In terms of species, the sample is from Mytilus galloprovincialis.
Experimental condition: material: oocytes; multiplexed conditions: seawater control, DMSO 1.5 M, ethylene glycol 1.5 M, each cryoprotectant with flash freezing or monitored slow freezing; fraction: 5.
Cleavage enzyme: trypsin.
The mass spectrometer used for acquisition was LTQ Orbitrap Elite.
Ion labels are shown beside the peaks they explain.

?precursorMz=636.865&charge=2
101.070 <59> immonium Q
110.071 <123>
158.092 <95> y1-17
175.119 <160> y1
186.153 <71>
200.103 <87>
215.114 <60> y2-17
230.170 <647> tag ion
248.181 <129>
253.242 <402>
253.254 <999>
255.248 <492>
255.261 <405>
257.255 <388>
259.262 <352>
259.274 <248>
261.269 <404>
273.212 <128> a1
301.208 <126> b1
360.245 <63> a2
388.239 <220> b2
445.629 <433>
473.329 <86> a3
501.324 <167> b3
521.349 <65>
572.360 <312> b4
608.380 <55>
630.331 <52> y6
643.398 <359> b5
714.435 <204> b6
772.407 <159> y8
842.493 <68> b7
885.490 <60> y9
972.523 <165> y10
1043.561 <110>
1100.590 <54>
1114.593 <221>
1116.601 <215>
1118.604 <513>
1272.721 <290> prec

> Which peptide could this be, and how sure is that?
(tmt)-ASIAAAQQAGR 99%

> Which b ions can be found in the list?
b1, b2, b3, b4, b5, b6 and b7.

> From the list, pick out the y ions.
y1, y6, y8, y9 and y10.